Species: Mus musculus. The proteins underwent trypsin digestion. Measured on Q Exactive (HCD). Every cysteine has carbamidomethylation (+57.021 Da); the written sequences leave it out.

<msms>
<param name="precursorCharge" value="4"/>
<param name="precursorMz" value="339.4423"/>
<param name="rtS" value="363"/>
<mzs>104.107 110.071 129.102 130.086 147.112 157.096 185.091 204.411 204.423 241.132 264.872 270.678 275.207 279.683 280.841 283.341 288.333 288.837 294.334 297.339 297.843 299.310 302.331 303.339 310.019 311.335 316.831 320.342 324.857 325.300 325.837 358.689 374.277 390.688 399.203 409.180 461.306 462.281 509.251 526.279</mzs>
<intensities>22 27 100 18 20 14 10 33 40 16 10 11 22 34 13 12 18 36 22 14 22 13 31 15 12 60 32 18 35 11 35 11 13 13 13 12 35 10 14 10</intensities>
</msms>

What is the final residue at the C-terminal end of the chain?
K (lysine).

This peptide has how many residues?
Residues: 12.

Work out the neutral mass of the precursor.
1353.740 Da, obtained as 4 × (m/z − 1.00728).

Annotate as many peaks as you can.
- y1, 147.112
- y2, 275.207
- y3, 374.277
- y4, 461.306
- y5++, 279.683
- b4, 526.279
- b7++, 399.203
- y1-H2O, 129.102
- y1-NH3, 130.086
- y5-H2O++, 270.678
- b4-CH4SO, 462.281
- b4-NH3, 509.251
- b7-NH3++, 390.688
- internal-HVGD, 409.180
- Imm-H, 110.071

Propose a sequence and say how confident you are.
{"KM(ox)LHVGDPSVKK": "near certain, 99%"}